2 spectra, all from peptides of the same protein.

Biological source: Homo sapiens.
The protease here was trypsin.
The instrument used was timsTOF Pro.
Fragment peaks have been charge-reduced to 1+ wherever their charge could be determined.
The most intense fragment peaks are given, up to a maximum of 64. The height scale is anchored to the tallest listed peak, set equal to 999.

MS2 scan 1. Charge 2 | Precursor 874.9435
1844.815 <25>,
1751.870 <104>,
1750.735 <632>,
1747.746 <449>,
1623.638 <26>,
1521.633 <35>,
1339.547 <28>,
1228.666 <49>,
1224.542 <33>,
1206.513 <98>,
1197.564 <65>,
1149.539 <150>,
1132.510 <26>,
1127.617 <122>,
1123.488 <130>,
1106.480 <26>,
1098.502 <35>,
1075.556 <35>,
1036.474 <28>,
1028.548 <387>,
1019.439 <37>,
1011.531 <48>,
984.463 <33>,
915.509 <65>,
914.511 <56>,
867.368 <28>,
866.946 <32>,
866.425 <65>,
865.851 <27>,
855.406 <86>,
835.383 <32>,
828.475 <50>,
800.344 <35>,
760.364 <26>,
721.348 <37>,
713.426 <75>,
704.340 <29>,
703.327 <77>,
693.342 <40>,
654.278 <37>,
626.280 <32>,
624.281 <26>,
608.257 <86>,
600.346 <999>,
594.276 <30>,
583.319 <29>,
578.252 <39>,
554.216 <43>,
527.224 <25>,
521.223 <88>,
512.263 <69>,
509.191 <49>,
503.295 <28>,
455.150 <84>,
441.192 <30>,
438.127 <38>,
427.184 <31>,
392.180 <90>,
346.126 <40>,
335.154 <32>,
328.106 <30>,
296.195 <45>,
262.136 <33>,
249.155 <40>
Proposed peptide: YIDETVNSNIPTNLR
Certainty: 0.99
Other contenders: none
Assigned peaks: 249.155 (a2), 346.126 (internal DET), 392.180 (b3), 503.295 (y4), 521.223 (b4), 583.319 (y5-NH3), 600.346 (y5), 693.342 (a6), 703.327 (b6-H2O), 713.426 (y6), 721.348 (b6), 835.383 (b7), 866.425 (parent-NH3 2+), 914.511 (y8), 915.509 (y8 isotope), 1011.531 (y9-NH3), 1019.439 (b9-NH3), 1028.548 (y9), 1036.474 (b9), 1127.617 (y10), 1132.510 (b10-NH3), 1149.539 (b10), 1228.666 (y11)

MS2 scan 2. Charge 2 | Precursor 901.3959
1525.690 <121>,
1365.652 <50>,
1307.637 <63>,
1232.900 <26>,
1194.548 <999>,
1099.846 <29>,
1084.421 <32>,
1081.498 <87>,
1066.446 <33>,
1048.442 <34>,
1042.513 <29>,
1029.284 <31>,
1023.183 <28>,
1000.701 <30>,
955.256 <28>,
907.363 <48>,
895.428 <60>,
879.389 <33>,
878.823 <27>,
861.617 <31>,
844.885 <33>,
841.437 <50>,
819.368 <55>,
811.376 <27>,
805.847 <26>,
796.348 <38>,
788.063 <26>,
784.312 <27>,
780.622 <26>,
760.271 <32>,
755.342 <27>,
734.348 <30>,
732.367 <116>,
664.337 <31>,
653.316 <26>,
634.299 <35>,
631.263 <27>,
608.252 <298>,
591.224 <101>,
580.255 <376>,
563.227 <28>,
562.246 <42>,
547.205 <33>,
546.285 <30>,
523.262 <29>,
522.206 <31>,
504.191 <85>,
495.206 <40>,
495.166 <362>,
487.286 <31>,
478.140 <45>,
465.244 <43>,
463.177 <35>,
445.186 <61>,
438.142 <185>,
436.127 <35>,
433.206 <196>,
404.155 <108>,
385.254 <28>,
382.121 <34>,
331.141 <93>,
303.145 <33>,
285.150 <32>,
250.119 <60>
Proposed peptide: NYC[Carbamidomethyl]GLP[Oxidation]GEYWLGNDK
Certainty: 0.90
Other contenders: none
Assigned peaks: 250.119 (a2), 433.206 (y4), 438.142 (b3), 478.140 (b4-NH3), 495.166 (b4), 546.285 (y5), 580.255 (a5), 591.224 (b5-NH3), 608.252 (b5), 732.367 (y6), 895.428 (y7), 907.363 (b8), 1081.498 (y9), 1194.548 (y10), 1307.637 (y11)

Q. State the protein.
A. Fibrinogen beta chain (FGB, P02675).

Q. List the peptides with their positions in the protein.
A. YIDETVNSNIPTNLR (182-196), NYCGLPGEYWLGNDK (314-328).

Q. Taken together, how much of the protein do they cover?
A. That is 30 of 491 residues, so 6%.